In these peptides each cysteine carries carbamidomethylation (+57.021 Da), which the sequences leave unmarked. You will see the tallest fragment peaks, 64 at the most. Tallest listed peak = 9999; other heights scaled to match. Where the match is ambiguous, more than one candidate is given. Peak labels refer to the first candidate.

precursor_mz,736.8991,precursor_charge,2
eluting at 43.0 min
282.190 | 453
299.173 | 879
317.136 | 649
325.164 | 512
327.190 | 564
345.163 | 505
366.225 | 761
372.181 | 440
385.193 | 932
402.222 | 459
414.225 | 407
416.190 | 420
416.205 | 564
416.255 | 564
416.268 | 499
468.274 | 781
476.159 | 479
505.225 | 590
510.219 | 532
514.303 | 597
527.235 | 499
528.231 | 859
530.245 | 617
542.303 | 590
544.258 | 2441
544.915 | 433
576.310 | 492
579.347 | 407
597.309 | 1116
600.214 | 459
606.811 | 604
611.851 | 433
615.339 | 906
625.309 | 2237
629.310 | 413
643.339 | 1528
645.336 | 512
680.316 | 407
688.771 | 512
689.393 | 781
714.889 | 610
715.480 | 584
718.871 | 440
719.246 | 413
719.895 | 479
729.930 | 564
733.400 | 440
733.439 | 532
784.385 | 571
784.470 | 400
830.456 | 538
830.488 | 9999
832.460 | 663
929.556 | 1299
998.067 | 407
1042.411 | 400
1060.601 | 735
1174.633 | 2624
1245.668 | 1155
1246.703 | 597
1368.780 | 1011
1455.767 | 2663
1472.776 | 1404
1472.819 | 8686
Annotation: 299.17 b(3) | 345.16 internal NMV | 527.24 b(5)-NH3 | 544.26 b(5) | 625.31 b(6)-H2O | 643.34 b(6) | 733.44 y(6) | 830.49 y(7) | 929.56 y(8) | 1060.60 y(9) | 1174.63 y(10) | 1245.67 y(11)
Sequences that fit:
- NIANMVPPFDKVK: strong, 90%
Explained intensity: 38%; Bond coverage: 6 of 12; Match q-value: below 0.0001; Observed mass: 1471.784 Da; Residues the ladder does not order: N1-I2, P8-K13

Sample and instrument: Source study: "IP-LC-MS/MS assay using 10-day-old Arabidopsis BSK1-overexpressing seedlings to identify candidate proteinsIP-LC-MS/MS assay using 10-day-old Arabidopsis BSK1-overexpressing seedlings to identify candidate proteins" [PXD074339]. The sample originates from Arabidopsis thaliana. Sample details: material: seedlings; time: 10 days; extract: anti-GFP immunoprecipitation. Protein digestion was performed with trypsin. Spectra were recorded on timsTOF Pro using CID fragmentation.